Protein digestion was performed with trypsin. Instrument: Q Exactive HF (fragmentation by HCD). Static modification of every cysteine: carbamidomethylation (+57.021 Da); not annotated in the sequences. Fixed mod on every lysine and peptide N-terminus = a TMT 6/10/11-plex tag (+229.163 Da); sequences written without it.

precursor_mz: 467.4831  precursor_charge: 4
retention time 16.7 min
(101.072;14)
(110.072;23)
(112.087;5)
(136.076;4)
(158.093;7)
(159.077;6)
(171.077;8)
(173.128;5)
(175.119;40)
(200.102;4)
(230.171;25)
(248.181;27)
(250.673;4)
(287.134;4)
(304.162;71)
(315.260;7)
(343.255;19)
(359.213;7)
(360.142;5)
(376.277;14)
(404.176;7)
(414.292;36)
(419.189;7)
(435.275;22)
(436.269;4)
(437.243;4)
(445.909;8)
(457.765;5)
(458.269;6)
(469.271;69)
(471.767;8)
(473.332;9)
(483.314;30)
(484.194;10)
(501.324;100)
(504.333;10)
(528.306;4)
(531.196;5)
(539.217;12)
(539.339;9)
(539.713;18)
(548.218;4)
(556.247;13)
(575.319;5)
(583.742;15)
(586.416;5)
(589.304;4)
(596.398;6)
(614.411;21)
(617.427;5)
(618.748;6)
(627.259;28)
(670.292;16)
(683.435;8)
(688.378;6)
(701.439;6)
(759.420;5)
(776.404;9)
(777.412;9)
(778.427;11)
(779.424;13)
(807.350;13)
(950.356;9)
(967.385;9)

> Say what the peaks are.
{"imm. Q": 101.072, "imm. H": 110.072, "imm. R-NH3": 112.087, "y1-NH3+": 158.093, "internal-AS": 159.077, "y1+": 175.119, "internal-AQ": 200.102, "cleaved tag": 230.171, "y2-NH3+": 287.134, "y2+": 304.162, "a1+": 315.260, "b1+": 343.255, "y6++": 404.176, "b2+": 414.292, "y3+": 419.189, "a3+": 473.332, "b3-H2O+": 483.314, "y7++": 484.194, "b3+": 501.324, "y4-NH3+": 539.217, "y8-NH3++": 539.713, "y8++": 548.218, "y4+": 556.247, "y9++": 583.742, "a4+": 586.416, "b4-H2O+": 596.398, "b4+": 614.411, "y10-NH3++": 618.748, "y10++": 627.259, "y5+": 670.292, "b5-H2O+": 683.435, "b5+": 701.439, "y6+": 807.350, "y7-NH3+": 950.356, "y7+": 967.385}

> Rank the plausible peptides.
IASLSAQCHNHDER
Conf.: confident

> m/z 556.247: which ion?
m/z 556.247 is y4+: the last 4 residues (HDER), charge 1+.

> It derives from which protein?
Sad1 and UNC84 domain containing 1 (Sun1, A0A8I6A5F2), residues 525 to 538.

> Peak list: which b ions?
b1, b2, b3, b4 and b5.

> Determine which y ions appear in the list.
y1, y2, y3, y4, y5, y6, y7, y8, y9 and y10.